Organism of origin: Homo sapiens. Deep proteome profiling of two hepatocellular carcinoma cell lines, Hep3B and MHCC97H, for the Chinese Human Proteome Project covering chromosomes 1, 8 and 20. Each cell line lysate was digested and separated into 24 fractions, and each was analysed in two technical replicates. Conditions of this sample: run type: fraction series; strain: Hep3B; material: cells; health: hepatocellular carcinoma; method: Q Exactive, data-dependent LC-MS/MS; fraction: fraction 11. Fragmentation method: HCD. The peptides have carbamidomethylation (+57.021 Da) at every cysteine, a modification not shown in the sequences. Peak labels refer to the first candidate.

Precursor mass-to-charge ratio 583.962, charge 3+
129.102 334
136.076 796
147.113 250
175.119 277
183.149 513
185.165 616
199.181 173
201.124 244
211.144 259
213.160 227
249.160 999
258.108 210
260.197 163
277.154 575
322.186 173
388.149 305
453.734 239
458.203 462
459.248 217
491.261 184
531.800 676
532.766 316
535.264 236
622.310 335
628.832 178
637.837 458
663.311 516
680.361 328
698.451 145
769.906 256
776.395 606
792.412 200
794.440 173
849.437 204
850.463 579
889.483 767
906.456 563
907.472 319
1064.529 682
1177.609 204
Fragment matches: 175.119 [y1 +R], 322.186 [y2 +F], 459.248 [y3 +H], 622.310 [y4 +Y], 792.412 [y6 +GL], 849.437 [y7 +G], 906.456 [y8 +G], 453.734 [y8^2], 1064.529 [y10 +GT], 532.766 [y10^2], 1177.609 [y11 +L], 637.837 [y12^2 +P], 258.108 [b2 +QE], 628.832 [y12-18^2], 388.149 [b3-17], 458.203 [b4-18], 136.076 [Y immonium]
Possible identities: {"QEFAPLGTGGGLYHFR": "99%"}
Chemical formula: C81H116N22O22; Calculated monoisotopic mass: 1748.8635 Da; Explained intensity: 39%; Backbone bonds with an ion: 11 of 15; Precursor neutral mass: 1748.864 Da; Residues whose order the peaks leave open: Q1-E2, F3-A4, G7-T8, G11-L12